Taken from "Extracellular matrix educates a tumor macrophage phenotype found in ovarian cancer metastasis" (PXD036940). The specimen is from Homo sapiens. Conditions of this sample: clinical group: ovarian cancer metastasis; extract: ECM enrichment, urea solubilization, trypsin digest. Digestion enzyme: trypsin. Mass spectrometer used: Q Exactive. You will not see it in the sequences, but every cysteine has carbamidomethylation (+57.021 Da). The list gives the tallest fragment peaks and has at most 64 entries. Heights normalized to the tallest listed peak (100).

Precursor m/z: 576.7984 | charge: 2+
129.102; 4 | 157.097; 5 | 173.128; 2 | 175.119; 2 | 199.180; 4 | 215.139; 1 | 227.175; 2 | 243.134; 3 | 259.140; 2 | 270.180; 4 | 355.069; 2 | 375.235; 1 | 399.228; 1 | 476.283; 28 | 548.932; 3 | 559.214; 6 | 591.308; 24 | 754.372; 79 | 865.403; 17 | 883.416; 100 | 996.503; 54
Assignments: y7 (883.416) | y6 (754.372) | y8 (996.503) | y4 (476.283) | y5 (591.308) | y7-H2O (865.403) | b1 (157.097) | a1 (129.102) | b2 (270.180) | int(LE) (243.134) | y2-NH3 (259.140) | y1 (175.119) | b3 (399.228) | y3 (375.235) | int(LE-CO) (215.139)
Putative peptide: (+43.01)-LLEYDTVTR
P(correct): 85%
Other candidates: anything else 15%
Formula: C50H81N13O18 | Theoretical neutral mass: 1151.5823 Da | Bond coverage: 7 of 8 | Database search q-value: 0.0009 | From protein: Adipocyte plasma membrane-associated protein (APMAP, Q9HDC9) | Position in protein: 239-247 | Taxon: Homo sapiens | Precursor neutral mass: 1151.582 Da | Order not shown by the fragments: V7-T8